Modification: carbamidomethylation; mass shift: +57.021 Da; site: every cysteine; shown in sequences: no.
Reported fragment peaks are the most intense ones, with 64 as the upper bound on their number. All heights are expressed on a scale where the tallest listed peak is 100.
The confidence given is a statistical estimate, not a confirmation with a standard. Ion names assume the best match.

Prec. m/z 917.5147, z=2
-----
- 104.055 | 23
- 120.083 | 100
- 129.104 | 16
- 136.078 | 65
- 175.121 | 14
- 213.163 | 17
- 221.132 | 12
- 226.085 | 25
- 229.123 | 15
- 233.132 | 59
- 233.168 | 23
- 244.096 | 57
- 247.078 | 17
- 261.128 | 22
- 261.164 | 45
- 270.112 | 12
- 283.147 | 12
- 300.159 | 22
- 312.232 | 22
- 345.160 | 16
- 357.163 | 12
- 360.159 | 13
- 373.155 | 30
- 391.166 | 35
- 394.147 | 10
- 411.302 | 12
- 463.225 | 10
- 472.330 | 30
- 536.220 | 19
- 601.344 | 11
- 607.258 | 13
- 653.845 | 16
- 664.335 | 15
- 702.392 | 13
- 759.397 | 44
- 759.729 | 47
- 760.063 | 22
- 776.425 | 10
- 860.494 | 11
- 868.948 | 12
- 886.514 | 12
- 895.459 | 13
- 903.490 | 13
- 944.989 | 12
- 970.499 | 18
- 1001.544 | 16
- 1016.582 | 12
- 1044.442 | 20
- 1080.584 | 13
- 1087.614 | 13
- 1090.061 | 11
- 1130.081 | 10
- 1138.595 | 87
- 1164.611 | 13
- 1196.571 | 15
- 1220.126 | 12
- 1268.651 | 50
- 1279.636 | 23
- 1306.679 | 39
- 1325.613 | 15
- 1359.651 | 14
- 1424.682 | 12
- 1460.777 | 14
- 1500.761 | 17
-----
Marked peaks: y8 (903.490), y9 (1016.582), y10 (1087.614), y14 (1460.777), b2 (261.164), y1-H2O (129.104), a2 (233.168), F immonium (120.083)
Interpretation: IFITGNTAIDALQETVK
Estimated confidence: fairly confident
Alternatives: none close
Formula: C82H136N20O27
Monoisotopic mass: 1832.9884 Da
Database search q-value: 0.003
Protein: UDP-N-acetylglucosamine 2-epimerase (non-hydrolyzing) (wecB, A0AAW9K2E1)
Location: 170-186
Protein's organism: Carnobacterium maltaromaticum
Order taken from the database: I1-F2, T4-T7, D10-K17

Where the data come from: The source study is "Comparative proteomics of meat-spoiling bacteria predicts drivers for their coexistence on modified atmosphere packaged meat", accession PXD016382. Conditions of this sample: material: bacterial cells; medium: meat simulation medium; time: exponential growth phase. Enzymatic digestion was performed using trypsin. The peptide ions were fragmented by HCD; the mass spectrometer was Q Exactive HF-X.